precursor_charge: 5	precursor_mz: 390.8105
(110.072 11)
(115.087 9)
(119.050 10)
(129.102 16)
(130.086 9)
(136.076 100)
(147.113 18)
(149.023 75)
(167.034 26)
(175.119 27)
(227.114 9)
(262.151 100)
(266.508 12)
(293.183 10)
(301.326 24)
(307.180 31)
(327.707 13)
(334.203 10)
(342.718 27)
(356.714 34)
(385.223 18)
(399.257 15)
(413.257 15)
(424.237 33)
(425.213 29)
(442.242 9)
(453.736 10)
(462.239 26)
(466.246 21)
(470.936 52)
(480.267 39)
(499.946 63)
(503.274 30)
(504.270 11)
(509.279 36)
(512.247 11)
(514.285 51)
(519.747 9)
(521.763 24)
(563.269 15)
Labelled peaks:
175.119	y(1) +R
262.151	y(2) +S
425.213	y(3) +Y
512.247	y(4) +S
462.239	y(8)++
519.747	y(9)++ +D
563.269	y(10)++ +S
307.180	b(5)++
356.714	b(6)++ +V
413.257	b(7)++ +L
514.285	b(9)++ +SD
424.237	b(11)+++ +SR
480.267	b(13)+++ +PA
509.279	b(14)+++ +S
136.076	imm. Y
Proposed peptide: VSRRNVLSDSRPASYSR
Assignment confidence: 0.99
Formula: C80H136N30O27; Cleavages seen: 10 of 16; Neutral mass: 1949.016 Da

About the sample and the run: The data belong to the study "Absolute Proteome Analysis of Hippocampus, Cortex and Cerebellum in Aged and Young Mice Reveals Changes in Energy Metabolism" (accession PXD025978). Taxon: Mus musculus. Sample details: strain: C57BL/10J; extract: SDS lysate, MED FASP LysC and trypsin digest. Protein cleavage by trypsin. MS/MS on Q Exactive HF, fragmentation by HCD.